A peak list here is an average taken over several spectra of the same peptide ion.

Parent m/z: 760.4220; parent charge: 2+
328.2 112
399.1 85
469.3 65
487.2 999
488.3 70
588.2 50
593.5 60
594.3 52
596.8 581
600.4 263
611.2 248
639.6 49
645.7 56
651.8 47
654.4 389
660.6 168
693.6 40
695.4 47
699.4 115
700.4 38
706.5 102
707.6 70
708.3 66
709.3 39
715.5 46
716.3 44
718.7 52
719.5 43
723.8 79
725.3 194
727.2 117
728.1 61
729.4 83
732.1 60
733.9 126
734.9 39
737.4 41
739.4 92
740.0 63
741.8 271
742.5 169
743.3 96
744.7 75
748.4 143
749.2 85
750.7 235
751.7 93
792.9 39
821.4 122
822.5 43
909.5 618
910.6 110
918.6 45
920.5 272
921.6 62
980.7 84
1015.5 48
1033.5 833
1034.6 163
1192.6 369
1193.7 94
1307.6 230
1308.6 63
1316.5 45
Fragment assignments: 487.2: y5; 600.4: y6 +I; 699.4: y7 +V; 909.5: y9 +PI; 980.7: y10 +A; 1192.6: y12 +PD; 596.8: y12 2+; 1307.6: y13 +D; 654.4: y13 2+; 328.2: b3 +VID; 611.2: b6 +PDA; 708.3: b7 +P; 821.4: b8 +I; 920.5: b9 +V; 1033.5: b10 +I; 469.3: y5-H2O; 1015.5: b10-H2O; 488.3: y5 isotope; 700.4: y7 isotope; 709.3: b7 isotope; 822.5: b8 isotope; 910.6: y9 isotope; 921.6: b9 isotope; 1034.6: b10 isotope; 1193.7: y12 isotope; 1308.6: y13 isotope
Sequences that fit:
  VIDPDAPIVIPADGK 0.99
Chemical formula: C69H114N16O22 | Matched intensity: 65% | Organism: Schizosaccharomyces pombe | Order taken from the database: V1-I2, P4-D5, P11-K15

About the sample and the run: Sampled organism(s): Schizosaccharomyces pombe. The experiment used CID for fragmentation. Fragment masses are of low resolution, good to about 0.5 m/z.